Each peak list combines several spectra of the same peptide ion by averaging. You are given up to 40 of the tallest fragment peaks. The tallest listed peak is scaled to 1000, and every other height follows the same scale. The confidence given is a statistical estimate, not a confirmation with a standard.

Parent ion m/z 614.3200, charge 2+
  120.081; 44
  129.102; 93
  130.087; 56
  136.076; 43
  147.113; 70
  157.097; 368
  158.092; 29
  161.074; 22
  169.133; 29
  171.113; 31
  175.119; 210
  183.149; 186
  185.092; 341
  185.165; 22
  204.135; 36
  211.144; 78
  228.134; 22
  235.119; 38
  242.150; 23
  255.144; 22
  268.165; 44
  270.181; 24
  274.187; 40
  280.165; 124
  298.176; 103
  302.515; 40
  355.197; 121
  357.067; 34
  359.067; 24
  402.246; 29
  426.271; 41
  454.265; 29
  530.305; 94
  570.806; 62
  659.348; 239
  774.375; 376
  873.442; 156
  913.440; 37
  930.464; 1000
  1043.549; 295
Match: SPIGVDEQQVR [secure, 99%]
Mods: none
Theoretical neutral mass: 1226.6255 Da
Backbone bonds with an ion: 10 of 10
Residues the ladder does not order: none
Explained peaks: y8 at 930.464; y6 at 774.375; a2 at 157.097; b2 at 185.092; y9 at 1043.549; y5 at 659.348; y1 at 175.119; int. PI-CO at 183.149; y7 at 873.442; b3-H2O at 280.165; b4 at 355.197; b3 at 298.176; y4 at 530.305; int. PI at 211.144; y10(2+) at 570.806; int. PIG at 268.165; a5 at 426.271; y2 at 274.187; y8-NH3 at 913.440; int. IG at 171.113; b5 at 454.265; y3 at 402.246; y1-NH3 at 158.092; a3 at 270.181; int. QV at 228.134

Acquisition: The sample material stems from Escherichia coli. Fragment ions were generated by HCD.